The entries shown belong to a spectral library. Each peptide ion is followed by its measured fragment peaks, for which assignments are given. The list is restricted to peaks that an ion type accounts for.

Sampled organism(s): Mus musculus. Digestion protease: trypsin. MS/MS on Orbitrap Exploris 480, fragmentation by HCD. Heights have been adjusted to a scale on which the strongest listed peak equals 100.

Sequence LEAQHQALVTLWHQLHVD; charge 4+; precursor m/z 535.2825
(110.071, 100.0) [imm H]
(159.092, 34.8) [imm W]
(201.124, 15.6) [int VT]
(215.139, 80.9) [a2]
(233.113, 18.3) [y2]
(243.134, 33.9) [b2]
(374.693, 16.3) [y6++]
(467.728, 15.9) [y7++]
(566.305, 33.9) [y14+++]
(574.798, 16.6) [y9++]
(624.328, 14.9) [y10++]
(632.663, 26.7) [y16+++]
(675.683, 31.2) [y17+++]
(748.379, 44.4) [y6]
(778.390, 13.9) [b7]
(828.427, 20.0) [b14++]
(848.951, 15.2) [y14++]
(934.455, 22.1) [y7]
Assignment confidence: confident

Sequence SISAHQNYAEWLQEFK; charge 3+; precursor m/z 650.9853
(110.071, 13.2) [imm H]
(120.081, 10.5) [imm F]
(129.102, 12.2) [y1-H2O]
(136.076, 43.9) [imm Y]
(147.113, 11.0) [y1]
(159.092, 39.1) [imm W]
(173.129, 100.0) [a2]
(201.124, 22.8) [b2]
(258.109, 6.4) [int QE]
(294.182, 16.3) [y2]
(296.137, 8.5) [int SAH]
(405.218, 6.3) [y3-H2O]
(423.226, 8.7) [y3]
(533.276, 6.6) [y4-H2O]
(534.262, 11.6) [y4-NH3]
(551.282, 21.4) [y4]
(664.368, 28.5) [y5]
(738.353, 23.2) [b7]
(796.881, 9.4) [y12++]
(850.446, 31.0) [y6]
(875.916, 20.3) [y14++]
(972.449, 11.6) [b9]
(979.489, 30.7) [y7]
(1050.525, 15.9) [y8]
(1101.495, 19.9) [b10]
(1327.639, 6.2) [y10]
Assignment confidence: confident